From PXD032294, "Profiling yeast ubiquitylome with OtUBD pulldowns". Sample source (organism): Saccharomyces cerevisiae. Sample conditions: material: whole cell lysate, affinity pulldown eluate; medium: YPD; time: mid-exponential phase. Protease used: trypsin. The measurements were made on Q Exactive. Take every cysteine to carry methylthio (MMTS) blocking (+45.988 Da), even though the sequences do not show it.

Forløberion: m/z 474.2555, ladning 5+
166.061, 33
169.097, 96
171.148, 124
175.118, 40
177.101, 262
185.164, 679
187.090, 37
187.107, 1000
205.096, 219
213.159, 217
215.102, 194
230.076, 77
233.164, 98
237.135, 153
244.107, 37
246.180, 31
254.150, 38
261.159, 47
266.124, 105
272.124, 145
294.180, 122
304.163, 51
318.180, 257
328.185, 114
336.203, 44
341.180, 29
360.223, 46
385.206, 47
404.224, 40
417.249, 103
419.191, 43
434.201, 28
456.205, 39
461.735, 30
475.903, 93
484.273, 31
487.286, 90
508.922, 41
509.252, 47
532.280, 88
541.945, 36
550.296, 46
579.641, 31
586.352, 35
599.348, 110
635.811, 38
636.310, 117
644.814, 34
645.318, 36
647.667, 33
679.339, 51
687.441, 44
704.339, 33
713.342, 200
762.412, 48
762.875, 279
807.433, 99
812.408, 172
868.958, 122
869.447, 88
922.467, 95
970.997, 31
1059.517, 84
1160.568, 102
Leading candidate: LVDVGFLVVHQTHDKEQQFK
Assignment confidence: 99%
Modifications: none
Elemental formula: C108H167N29O31
Theoretical neutral mass: 2366.2383 Da
Share of listed intensity explained: 83%
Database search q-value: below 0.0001
Source protein: Phosphatidylinositol-3-phosphatase SAC1 (SAC1, P32368)
Position in protein: 585-604
Protein's organism: Saccharomyces cerevisiae
Measured neutral mass: 2366.241 Da
Labelled peaks: int(GF-CO) = 177.101, a2 = 185.164, int(VD-CO) = 187.107, int(GF) = 205.096, b2 = 213.159, int(VD) = 215.102, int(FL-CO) = 233.164, int(VH) = 237.135, int(FL) = 261.159, int(HQ) = 266.124, int(DVG) = 272.124, y2 = 294.180, int(VGF) = 304.163, int(GFL) = 318.180, b3 = 328.185, int(VVH) = 336.203, y6^2 = 404.224, int(VGFL) = 417.249, int(DVGF) = 419.191, y7^2 = 461.735, y11^3 = 475.903, b5 = 484.273, y12^3 = 508.922, y12^3+i = 509.252, y13^3 = 541.945, y4 = 550.296, y14^3 = 579.641, y10-H2O^2 = 635.811, y10-NH3^2 = 636.310, y10^2 = 644.814, y10^2+i = 645.318, y16^3 = 647.667, y5 = 679.339, y11-H2O^2 = 704.339, y11^2 = 713.342, y12^2 = 762.875, y6 = 807.433, y13^2 = 812.408, y14^2 = 868.958, y7 = 922.467, y16^2 = 970.997, y8 = 1059.517, y9 = 1160.568